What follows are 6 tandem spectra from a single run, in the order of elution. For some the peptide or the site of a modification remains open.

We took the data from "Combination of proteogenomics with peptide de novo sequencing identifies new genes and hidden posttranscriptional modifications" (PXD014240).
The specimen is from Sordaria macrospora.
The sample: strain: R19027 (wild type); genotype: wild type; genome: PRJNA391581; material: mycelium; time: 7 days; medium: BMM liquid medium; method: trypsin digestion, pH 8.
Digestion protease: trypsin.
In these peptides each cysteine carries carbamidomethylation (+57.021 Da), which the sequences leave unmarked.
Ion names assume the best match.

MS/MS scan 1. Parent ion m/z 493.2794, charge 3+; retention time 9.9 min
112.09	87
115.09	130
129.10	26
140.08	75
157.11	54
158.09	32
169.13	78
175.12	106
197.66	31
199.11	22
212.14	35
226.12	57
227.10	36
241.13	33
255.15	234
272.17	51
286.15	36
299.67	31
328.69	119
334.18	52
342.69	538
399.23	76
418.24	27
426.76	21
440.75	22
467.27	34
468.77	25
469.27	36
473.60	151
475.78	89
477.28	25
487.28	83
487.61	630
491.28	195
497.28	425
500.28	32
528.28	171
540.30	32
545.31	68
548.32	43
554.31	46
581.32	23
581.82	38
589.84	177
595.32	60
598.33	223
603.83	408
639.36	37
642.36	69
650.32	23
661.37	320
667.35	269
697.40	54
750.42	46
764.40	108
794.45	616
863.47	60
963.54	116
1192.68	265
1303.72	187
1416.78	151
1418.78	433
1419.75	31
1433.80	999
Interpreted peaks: 175.12 y1, 272.17 y2, 497.28 y4, 598.33 y5, 299.67 y5^2, 697.40 y6, 794.45 y7, 475.78 y8^2, 540.30 y9^2, 1192.68 y10, 661.37 y11^2, 286.15 b2, 399.23 b3, 528.28 b4, 342.69 b5^2, 440.75 b7^2, 491.28 b8^2, 603.83 b10^2, 1303.72 b11, 157.11 y1-H2O, 158.09 y1-NH3, 255.15 y2-NH3, 467.27 y8-NH3^2, 667.35 b5-NH3, 334.18 b5-NH3^2, 764.40 b6-NH3, 863.47 b7-NH3, 963.54 b8-H2O, 595.32 b10-NH3^2, 500.28 a4, 487.28 parent-H2O^3, 487.61 parent-NH3^3, 199.11 internal-TP, 226.12 internal-PQ, 112.09 immonium R-NH3
Sequence: RELERPVTPQPR
Confidence: 99%
Competing matches: nothing close
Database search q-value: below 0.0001; Observed mass: 1476.816 Da

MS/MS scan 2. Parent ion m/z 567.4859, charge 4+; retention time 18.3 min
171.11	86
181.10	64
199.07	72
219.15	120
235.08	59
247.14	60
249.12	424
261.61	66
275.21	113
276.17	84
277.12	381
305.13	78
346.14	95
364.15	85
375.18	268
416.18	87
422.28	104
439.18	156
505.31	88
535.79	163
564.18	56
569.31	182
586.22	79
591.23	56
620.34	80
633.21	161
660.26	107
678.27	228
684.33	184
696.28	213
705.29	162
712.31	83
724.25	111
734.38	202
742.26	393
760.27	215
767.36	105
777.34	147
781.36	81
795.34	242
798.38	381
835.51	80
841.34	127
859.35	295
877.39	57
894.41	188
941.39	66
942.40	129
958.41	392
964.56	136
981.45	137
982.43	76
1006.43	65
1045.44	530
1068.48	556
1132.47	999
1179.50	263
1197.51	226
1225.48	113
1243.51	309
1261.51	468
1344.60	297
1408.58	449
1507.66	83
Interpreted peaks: 275.21 y2, 422.28 y3, 569.31 y4, 684.33 y5, 798.38 y6, 958.41 y7, 1045.44 y8, 1132.47 y9, 1261.51 y10, 1408.58 y11, 1507.66 y12, 586.22 b5, 760.27 b7, 859.35 b8, 1006.43 b9, 505.31 y4-CH4SO, 620.34 y5-CH4SO, 734.38 y6-CH4SO, 781.36 y6-NH3, 894.41 y7-CH4SO, 941.39 y7-NH3, 981.45 y8-CH4SO, 1068.48 y9-CH4SO, 1243.51 y10-H2O, 696.28 y11-NH3^2, 742.26 b7-H2O, 841.34 b8-H2O, 219.15 internal-VF-CO, 247.14 internal-VF, 249.12 internal-FE-CO, 276.17 internal-FK, 277.12 internal-FE, 346.14 internal-FES-H2O, 364.15 internal-FES
Sequence: MPGHM[Dioxidation]SSVFESSCNDM[Oxidation]FKK
Confidence: 50%
Competing matches: M[Dioxidation]PGHMSSVFESSCNDM[Oxidation]FKK - 35%
Observed mass: 2265.914 Da

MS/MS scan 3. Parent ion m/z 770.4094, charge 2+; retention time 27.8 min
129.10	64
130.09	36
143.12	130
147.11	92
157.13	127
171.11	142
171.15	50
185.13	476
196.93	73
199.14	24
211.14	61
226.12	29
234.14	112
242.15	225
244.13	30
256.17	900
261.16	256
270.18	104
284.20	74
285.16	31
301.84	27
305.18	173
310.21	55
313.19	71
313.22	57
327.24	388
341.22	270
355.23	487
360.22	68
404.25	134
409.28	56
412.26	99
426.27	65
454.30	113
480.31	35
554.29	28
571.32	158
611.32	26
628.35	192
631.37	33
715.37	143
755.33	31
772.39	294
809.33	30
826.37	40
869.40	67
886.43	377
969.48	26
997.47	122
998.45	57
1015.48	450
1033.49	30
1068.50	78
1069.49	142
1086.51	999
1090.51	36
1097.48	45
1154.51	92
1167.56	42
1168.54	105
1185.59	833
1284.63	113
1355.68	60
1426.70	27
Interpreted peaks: 147.11 y1, 261.16 y2, 360.22 y3, 571.32 y5, 628.35 y6, 715.37 y7, 772.39 y8, 886.43 y9, 1015.48 y10, 1086.51 y11, 1185.59 y12, 1355.68 y14, 185.13 b2, 256.17 b3, 355.23 b4, 454.30 b5, 129.10 y1-H2O, 130.09 y1-NH3, 244.13 y2-NH3, 554.29 y5-NH3, 611.32 y6-NH3, 869.40 y9-NH3, 997.47 y10-H2O, 998.45 y10-NH3, 1068.50 y11-H2O, 1069.49 y11-NH3, 1167.56 y12-H2O, 157.13 a2, 327.24 a4, 143.12 internal-AV-CO, 171.11 internal-AV, 171.15 internal-VV-CO, 199.14 internal-VV, 242.15 internal-AAV, 270.18 internal-AVV, 341.22 internal-AAVV
Sequence: IAAVVAENGSGPNVNK
Confidence: 99%
Competing matches: nothing close
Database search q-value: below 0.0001; Observed mass: 1538.804 Da

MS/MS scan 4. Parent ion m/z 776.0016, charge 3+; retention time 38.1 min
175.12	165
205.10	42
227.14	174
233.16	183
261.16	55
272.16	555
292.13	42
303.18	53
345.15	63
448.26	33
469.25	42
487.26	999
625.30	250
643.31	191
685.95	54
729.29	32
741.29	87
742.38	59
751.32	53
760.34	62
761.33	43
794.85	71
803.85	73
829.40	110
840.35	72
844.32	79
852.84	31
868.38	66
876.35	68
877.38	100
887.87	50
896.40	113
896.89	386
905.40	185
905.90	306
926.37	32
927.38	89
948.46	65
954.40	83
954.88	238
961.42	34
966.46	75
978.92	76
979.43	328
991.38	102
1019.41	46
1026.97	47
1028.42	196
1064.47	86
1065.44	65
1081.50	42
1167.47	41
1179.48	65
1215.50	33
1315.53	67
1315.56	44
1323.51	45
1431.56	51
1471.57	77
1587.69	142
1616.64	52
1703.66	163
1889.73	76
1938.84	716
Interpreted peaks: 175.12 y1, 303.18 y2, 487.26 y4, 741.29 y6, 840.35 y7, 927.38 y8, 1064.47 y9, 1179.48 y10, 1431.56 y12, 1616.64 y14, 1703.66 y15, 954.40 y17^2, 272.16 b3, 469.25 y4-H2O, 643.31 y6-H3PO4, 742.38 y7-H3PO4, 829.40 y8-H3PO4, 966.46 y9-H3PO4, 1081.50 y10-H3PO4, 1889.73 y17-H2O, 905.40 y17-H3PO4^2, 978.92 y18-H3PO4^2, 1019.41 y18-NH3^2, 205.10 internal-FG, 233.16 internal-IF-CO, 261.16 internal-IF, 292.13 internal-GFS, 905.90 y17-H3PO4^2 13C
Sequence: SAIFGFSGQHDDHSVSS[Phospho]PSQR
Confidence: 85%
Competing matches: SAIFGFSGQHDDHSVS[Phospho]SPSQR - 10%
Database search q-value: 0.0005; Observed mass: 2324.983 Da

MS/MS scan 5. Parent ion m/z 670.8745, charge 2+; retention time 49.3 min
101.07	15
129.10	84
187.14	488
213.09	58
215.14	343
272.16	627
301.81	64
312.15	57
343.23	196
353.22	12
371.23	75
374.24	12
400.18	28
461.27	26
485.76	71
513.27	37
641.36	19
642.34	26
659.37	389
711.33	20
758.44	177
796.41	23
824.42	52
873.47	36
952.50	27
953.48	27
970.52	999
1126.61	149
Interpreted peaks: 374.24 y3, 461.27 y4, 659.37 y6, 758.44 y7, 873.47 y8, 970.52 y9, 485.76 y9^2, 1126.61 y11, 215.14 b2, 272.16 b3, 371.23 b4, 129.10 y1-H2O, 641.36 y6-H2O, 642.34 y6-NH3, 952.50 y9-H2O, 353.22 b4-H2O, 187.14 a2, 343.23 a4, 213.09 internal-PD, 312.15 internal-VPD, 400.18 internal-PTSN, 513.27 internal-PTSNL
Sequence: TIGVPDVPTSNLK
Confidence: 99%
Competing matches: nothing close
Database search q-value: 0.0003; Observed mass: 1339.734 Da

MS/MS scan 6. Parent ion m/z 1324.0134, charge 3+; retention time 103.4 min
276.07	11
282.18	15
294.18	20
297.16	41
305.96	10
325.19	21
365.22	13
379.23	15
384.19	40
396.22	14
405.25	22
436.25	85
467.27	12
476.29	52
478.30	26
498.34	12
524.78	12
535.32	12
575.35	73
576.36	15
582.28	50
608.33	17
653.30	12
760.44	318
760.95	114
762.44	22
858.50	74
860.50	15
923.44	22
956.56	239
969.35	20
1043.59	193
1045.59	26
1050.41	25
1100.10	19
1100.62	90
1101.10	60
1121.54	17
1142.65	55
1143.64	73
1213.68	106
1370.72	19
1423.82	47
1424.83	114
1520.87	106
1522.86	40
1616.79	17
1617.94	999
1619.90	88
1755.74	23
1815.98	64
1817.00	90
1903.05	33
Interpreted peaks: 294.18 y2, 365.22 y3, 436.25 y4, 535.32 y5, 760.44 y7, 956.56 y9, 1043.59 y10, 1142.65 y11, 1213.68 y12, 1423.82 y14, 1520.87 y15, 760.95 y15^2, 1617.94 y16, 1903.05 y19, 1100.10 y22^2, 969.35 b9, 1050.41 b10-H2O, 282.18 internal-PLA, 297.16 internal-PAQ, 325.19 internal-VPQ, 379.23 internal-PPLA, 384.19 internal-PAQS, 396.22 internal-LNAP, 405.25 internal-PPPL, 476.29 internal-PPPLA, 478.30 internal-PPLAV, 575.35 internal-PPPLAV, 582.28 internal-PAQSPT
Sequence: SMSGQTFDDVFGP[Oxidation]SLNAPAQSPTPPPLAVSPVPQVAAFK picked at isotope +1
Confidence: 35%
Competing matches: SM[Oxidation]SGQTFDDVFGPSLNAPAQSPTPPPLAVSPVPQVAAFK picked at isotope +1 - 30%; SMSGQTFDDVFGPSLNAP[Oxidation]AQSPTPPPLAVSPVPQVAAFK picked at isotope +1 - 15%; SMSGQTFDDVFGPSLNAPAQSP[Oxidation]TPPPLAVSPVPQVAAFK picked at isotope +1 - 5%
Observed mass: 3969.018 Da (M+1 peak)